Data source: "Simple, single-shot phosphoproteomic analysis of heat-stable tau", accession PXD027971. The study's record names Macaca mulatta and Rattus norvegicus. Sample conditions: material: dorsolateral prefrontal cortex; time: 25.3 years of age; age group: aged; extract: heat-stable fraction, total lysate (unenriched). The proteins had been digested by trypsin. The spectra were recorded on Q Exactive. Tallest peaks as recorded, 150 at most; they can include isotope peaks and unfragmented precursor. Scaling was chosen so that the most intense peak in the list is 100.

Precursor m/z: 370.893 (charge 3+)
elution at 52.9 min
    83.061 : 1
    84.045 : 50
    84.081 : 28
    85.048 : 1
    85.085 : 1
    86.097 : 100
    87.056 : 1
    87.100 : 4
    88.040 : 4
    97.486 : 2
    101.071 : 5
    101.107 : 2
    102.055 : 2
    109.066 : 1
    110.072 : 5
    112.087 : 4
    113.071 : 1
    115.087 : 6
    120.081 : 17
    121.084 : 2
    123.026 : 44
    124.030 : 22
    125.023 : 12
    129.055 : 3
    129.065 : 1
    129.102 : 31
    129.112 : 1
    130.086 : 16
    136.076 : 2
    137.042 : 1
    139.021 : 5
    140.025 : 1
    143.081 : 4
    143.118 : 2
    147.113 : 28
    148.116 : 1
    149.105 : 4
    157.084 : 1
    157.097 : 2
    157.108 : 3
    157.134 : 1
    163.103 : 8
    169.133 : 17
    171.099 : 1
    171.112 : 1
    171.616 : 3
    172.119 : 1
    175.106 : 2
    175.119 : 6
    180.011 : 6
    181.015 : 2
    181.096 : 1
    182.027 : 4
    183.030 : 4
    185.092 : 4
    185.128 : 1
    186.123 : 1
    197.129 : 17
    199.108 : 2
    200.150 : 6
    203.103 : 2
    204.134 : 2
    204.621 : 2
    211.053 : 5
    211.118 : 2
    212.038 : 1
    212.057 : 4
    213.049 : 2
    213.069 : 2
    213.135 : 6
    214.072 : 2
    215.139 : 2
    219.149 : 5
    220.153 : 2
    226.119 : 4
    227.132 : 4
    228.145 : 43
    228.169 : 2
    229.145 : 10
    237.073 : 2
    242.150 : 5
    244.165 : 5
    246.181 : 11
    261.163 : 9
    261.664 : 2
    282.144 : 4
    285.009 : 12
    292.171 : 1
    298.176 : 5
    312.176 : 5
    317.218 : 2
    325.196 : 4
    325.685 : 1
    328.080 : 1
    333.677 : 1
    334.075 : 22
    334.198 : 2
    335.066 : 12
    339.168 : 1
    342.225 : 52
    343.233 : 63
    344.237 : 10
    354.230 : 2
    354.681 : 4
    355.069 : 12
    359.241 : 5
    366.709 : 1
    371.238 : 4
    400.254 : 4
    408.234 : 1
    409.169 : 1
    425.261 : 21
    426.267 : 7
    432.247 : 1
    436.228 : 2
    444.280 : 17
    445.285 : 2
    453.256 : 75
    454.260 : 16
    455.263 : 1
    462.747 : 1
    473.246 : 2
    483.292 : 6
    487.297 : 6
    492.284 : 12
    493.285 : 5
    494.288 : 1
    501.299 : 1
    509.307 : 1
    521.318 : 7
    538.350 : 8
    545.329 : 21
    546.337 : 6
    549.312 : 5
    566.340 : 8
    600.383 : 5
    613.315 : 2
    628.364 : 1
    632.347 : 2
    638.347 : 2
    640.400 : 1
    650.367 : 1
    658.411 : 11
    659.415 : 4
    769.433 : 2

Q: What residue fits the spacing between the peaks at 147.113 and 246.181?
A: Measured gap 99.068 versus residue mass 99.068: a match to valine (V).

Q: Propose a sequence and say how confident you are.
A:
1. RAPQITTPVK	99%

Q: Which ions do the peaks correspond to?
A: 84.045 [imm. Q-NH3], 84.081 [imm. K-NH3], 85.048 [imm. Q-NH3 isotope], 85.085 [imm. K-NH3 isotope], 86.097 [imm. L/I], 87.100 [imm. L/I isotope], 101.071 [imm. Q], 101.107 [imm. K], 112.087 [imm. R-NH3], 129.102 [y1-H2O+], 129.112 [a1+], 130.086 [y1-NH3+], 147.113 [y1+], 148.116 [y1+ isotope], 163.103 [b3++], 169.133 [int PV-CO], 171.112 [int TP-CO], 175.106 [int TT-CO], 181.096 [int TP-H2O], 185.092 [int TT-H2O], 197.129 [int PV], 199.108 [int TP], 200.150 [a2+], 203.103 [int TT], 211.118 [b2-NH3+], 215.139 [int IT], 226.119 [int PQ], 227.132 [b4++], 228.145 [b2+], 228.169 [y2-H2O+], 242.150 [int QI], 246.181 [y2+], 298.176 [int TPV], 325.196 [b3+], 325.685 [b6-NH3++], 334.198 [b6++], 343.233 [y3+], 344.237 [y3+ isotope], 425.261 [a4+], 426.267 [y4-H2O+], 436.228 [b4-NH3+], 444.280 [y4+], 445.285 [y4+ isotope], 453.256 [b4+], 454.260 [b4+ isotope], 455.263 [b4+ 2nd isotope], 545.329 [y5+], 546.337 [y5+ isotope], 549.312 [b5-NH3+], 566.340 [b5+], 638.347 [int PQITTP], 640.400 [y6-H2O+], 650.367 [b6-NH3+], 658.411 [y6+], 659.415 [y6+ isotope]

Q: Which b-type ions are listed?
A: b2, b3, b4, b5 and b6.

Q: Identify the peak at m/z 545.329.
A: Identity of m/z 545.329: y5+ - the last 5 residues (TTPVK), charge 1+.

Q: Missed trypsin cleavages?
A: The number of missed sites is 1: after R1.